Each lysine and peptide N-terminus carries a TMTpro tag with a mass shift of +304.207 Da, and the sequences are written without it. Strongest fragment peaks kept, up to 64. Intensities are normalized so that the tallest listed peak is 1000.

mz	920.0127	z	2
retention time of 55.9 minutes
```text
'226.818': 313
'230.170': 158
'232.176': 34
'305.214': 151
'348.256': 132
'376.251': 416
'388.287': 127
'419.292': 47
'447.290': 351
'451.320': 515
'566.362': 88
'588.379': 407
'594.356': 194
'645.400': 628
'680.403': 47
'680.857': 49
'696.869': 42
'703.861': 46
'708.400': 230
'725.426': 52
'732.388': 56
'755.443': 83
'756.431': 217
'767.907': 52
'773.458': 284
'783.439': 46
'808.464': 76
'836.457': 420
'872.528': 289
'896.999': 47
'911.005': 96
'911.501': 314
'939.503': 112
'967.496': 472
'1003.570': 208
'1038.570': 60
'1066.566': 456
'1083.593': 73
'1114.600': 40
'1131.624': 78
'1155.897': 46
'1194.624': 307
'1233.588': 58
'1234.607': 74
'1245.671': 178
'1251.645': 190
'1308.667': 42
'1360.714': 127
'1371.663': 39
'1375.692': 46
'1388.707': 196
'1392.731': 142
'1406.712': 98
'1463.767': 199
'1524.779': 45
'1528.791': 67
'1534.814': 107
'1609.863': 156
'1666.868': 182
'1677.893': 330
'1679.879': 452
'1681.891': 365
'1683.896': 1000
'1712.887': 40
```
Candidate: AAFNQMVQGHK
How sure: 0.99
PTMs: only the fixed ones
Chemical formula: C69[13C]14H133N19[15N]4O21S
Calculated monoisotopic mass: 1838.0118 Da
Bond coverage: 10 of 10
Residues the ladder does not order: none
Matched peaks: [(305.21, "whole tag"), (348.26, "a1"), (376.25, "b1"), (419.29, "a2"), (447.29, "b2"), (451.32, "y1"), (566.36, "a3"), (588.38, "y2"), (594.36, "b3"), (645.40, "y3"), (680.40, "a4"), (696.87, "y9²⁺"), (708.40, "b4"), (732.39, "y10²⁺"), (755.44, "y4-H2O"), (756.43, "y4-NH3"), (773.46, "y4"), (808.46, "a5"), (836.46, "b5"), (872.53, "y5"), (911.01, "precursor-H2O²⁺"), (911.50, "precursor-NH3²⁺"), (939.50, "a6"), (967.50, "b6"), (1003.57, "y6"), (1038.57, "a7"), (1066.57, "b7"), (1114.60, "y7-NH3"), (1131.62, "y7"), (1194.62, "b8"), (1234.61, "b9-NH3"), (1245.67, "y8"), (1251.65, "b9"), (1360.71, "a10"), (1371.66, "b10-NH3"), (1388.71, "b10"), (1392.73, "y9"), (1463.77, "y10")]

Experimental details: enzyme=trypsin. Instrument used: Orbitrap Fusion Lumos.